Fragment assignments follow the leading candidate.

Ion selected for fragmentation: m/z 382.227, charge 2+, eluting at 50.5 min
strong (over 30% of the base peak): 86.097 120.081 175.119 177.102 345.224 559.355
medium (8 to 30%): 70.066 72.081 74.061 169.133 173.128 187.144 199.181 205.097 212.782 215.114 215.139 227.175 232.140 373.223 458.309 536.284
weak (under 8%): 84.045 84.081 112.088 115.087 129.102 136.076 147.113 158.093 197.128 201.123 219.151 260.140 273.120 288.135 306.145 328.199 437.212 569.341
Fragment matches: 175.12 -> y1 +R | 232.14 -> y2 +G | 345.22 -> y3 +I | 458.31 -> y4 +I | 559.36 -> y5 +T | 205.10 -> b2 +GF | 306.15 -> b3 +T | 158.09 -> y1-NH3 | 215.11 -> y2-NH3 | 328.20 -> y3-NH3 | 288.14 -> b3-H2O | 177.10 -> a2 | 373.22 -> parent-H2O^2 | 187.14 -> int TI-CO | 197.13 -> int TI-H2O | 199.18 -> int II-CO | 215.14 -> int TI | 227.18 -> int II | 74.06 -> immonium T | 86.10 -> immonium L/I | 112.09 -> immonium R-NH3 | 120.08 -> immonium F
Ranked matches:
1) GFTIIGR (99%)
PTMs: none
Chemical formula: C35H58N10O9
Calculated monoisotopic mass: 762.4388 Da
Explained intensity: 80%
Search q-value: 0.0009
Observed mass: 762.439 Da
Residues whose order the peaks leave open: G1-F2

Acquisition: The biological material was derived from Dreissena polymorpha. The sample was digested using trypsin. Source instrument: Q Exactive HF.